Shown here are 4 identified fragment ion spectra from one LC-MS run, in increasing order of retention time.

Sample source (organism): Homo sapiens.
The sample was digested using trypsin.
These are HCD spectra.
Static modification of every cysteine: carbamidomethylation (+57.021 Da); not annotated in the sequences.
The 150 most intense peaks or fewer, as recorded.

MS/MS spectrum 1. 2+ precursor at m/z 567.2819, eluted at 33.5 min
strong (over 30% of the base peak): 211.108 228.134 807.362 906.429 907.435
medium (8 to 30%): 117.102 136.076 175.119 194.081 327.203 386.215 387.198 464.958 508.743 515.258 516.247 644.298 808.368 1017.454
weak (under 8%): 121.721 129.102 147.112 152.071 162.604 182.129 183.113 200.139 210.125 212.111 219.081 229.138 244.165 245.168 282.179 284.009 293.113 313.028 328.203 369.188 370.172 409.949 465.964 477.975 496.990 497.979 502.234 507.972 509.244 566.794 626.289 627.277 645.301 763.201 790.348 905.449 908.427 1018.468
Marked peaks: 175.119 y_1 +R; 387.198 y_3 +PN(deam); 644.298 y_5 +QE; 807.362 y_6 +Y; 906.429 y_7 +V; 228.134 b_2 +VQ; 327.203 b_3 +V; 369.188 y_3-H2O; 370.172 y_3-NH3; 626.289 y_5-H2O; 627.277 y_5-NH3; 1017.454 y_8-NH3; 508.743 y_8-H2O++; 210.125 b_2-H2O; 211.108 b_2-NH3; 200.139 a_2; 136.076 Imm-Y; 212.111 b_2-NH3 13C; 229.138 b_2 13C; 509.244 y_8-H2O++ 13C; 645.301 y_5 13C; 808.368 y_6 13C; 907.435 y_7 13C
Match: VQVYQEPN(deam)R
How sure: high
Other contenders: VQVYQ(deam)EPNR (very low)
These differ only in where the modification sits.
Modified residues: deamidation on N8; Intensity explained: 76%; Backbone bonds with an ion: 5 of 8; Protein match: Phosphoribosyl pyrophosphate synthase-associated protein 2 (PRPSAP2, O60256)

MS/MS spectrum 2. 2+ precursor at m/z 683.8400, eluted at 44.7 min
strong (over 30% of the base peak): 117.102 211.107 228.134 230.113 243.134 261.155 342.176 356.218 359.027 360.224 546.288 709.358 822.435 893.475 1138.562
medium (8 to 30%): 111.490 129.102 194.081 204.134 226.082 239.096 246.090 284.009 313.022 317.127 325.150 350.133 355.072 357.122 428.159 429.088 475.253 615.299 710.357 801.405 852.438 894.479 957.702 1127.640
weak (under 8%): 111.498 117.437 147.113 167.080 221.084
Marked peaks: 147.113 y_1 +K; 204.134 y_2 +G; 261.155 y_3 +G; 360.224 y_4 +V; 475.253 y_5 +D; 546.288 y_6 +A; 709.358 y_7 +Y; 822.435 y_8 +L; 893.475 y_9 +A; 1138.562 y_11 +NM; 228.134 b_2 +VQ; 342.176 b_3 +N; 129.102 y_1-H2O; 211.107 b_2-NH3; 325.150 b_3-NH3; 246.090 internal-NM; 317.127 internal-NMA; 350.133 internal-YAD; 710.357 y_7 13C; 894.479 y_9 13C
Match: VQNMALYADVGGK as its M+1 isotope
How sure: high
Modified residues: none; Intensity explained: 60%; Backbone bonds with an ion: 11 of 12; Protein match: Translocon-associated protein subunit delta (SSR4, P51571)

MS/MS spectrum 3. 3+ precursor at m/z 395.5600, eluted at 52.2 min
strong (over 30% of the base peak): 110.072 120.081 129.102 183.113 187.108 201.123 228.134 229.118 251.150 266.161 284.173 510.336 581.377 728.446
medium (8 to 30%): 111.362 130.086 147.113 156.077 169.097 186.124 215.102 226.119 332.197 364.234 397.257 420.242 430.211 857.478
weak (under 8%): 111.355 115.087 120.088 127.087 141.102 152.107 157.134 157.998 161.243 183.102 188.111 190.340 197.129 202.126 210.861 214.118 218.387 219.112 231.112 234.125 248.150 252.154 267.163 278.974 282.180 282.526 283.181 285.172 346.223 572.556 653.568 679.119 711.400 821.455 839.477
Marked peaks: 147.113 y_1 +K; 284.173 y_2 +H; 397.257 y_3 +I; 510.336 y_4 +L; 581.377 y_5 +A; 728.446 y_6 +F; 857.478 y_7 +E; 229.118 b_2 +LN(deam); 129.102 y_1-H2O; 130.086 y_1-NH3; 266.161 y_2-H2O; 839.477 y_7-H2O; 420.242 y_7-H2O++; 201.123 a_2; 187.108 internal-N(deam)V-CO; 215.102 internal-N(deam)V; 219.112 internal-FA; 251.150 internal-IH; 332.197 internal-FAL; 364.234 internal-LIH; 110.072 Imm-H; 120.081 Imm-F; 188.111 internal-N(deam)V-CO 13C; 202.126 a_2 13C; 252.154 internal-IH 13C; 267.163 y_2-H2O 13C
Match: LN(deam)VEFALIHK
How sure: very high
Modified residues: deamidation on N2; Intensity explained: 72%; Backbone bonds with an ion: 8 of 9; Protein match: Ribose-phosphate pyrophosphokinase 2 (PRPS2, P11908)

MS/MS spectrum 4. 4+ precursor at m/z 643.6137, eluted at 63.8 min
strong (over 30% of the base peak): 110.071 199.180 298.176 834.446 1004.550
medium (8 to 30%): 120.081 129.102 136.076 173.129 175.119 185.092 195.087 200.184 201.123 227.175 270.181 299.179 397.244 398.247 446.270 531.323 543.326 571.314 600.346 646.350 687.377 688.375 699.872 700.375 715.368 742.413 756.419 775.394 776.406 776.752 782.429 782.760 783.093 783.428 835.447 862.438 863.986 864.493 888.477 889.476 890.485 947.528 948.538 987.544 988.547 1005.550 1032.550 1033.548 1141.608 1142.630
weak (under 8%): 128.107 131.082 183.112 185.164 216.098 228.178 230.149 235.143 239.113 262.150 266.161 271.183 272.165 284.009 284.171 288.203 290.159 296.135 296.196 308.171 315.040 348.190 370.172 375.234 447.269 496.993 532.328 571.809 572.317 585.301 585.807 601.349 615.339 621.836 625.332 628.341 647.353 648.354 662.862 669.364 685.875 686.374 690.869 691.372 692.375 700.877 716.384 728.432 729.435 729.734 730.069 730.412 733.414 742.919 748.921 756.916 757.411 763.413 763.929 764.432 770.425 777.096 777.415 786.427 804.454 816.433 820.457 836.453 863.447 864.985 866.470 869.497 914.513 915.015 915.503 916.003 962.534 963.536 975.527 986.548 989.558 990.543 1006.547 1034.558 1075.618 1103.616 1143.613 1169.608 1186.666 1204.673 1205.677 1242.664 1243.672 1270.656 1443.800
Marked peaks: 175.119 y_1 +R; 262.150 y_2 +S; 375.234 y_3 +I; 446.270 y_4 +A; 543.326 y_5 +P; 272.165 y_5++; 600.346 y_6 +G; 687.377 y_7 +S; 834.446 y_8 +F; 947.528 y_9 +I; 1004.550 y_10 +G; 1141.608 y_11 +H; 571.314 y_11++; 1242.664 y_12 +T; 621.836 y_12++; 770.425 y_15++ +AIL; 729.734 y_21+++; 782.429 y_23+++ +SA; 615.339 y_24++++ +L; 227.175 b_2 +LL; 1103.616 b_11; 869.497 b_17++; 986.548 b_19++ +FS; 669.364 y_7-H2O; 816.433 y_8-H2O; 296.196 b_3-H2O; 804.454 b_16-NH3++; 199.180 a_2; 1075.618 a_11; 173.129 internal-LS-CO; 183.112 internal-LS-H2O; 195.087 internal-HG; 201.123 internal-LS; 216.098 internal-SAG; 239.113 internal-TH; 296.135 internal-THG; 308.171 internal-HGI; 348.190 internal-YAI; 110.071 Imm-H; 120.081 Imm-F; 136.076 Imm-Y; 200.184 a_2 13C; 228.178 b_2 13C; 447.269 y_4 13C; 601.349 y_6 13C; 688.375 y_7 13C; 730.069 y_21+++ 13C; 782.760 y_23+++ 13C; 783.093 y_23+++ 13C2; 783.428 y_23+++ 13C3; 835.447 y_8 13C; 836.453 y_8 13C2; 948.538 y_9 13C; 1005.550 y_10 13C; 1006.547 y_10 13C2; 1243.672 y_12 13C
Match: LLSAGATRVYAILTHGIFSGPAISR
How sure: very high
Modified residues: none; Intensity explained: 48%; Backbone bonds with an ion: 17 of 24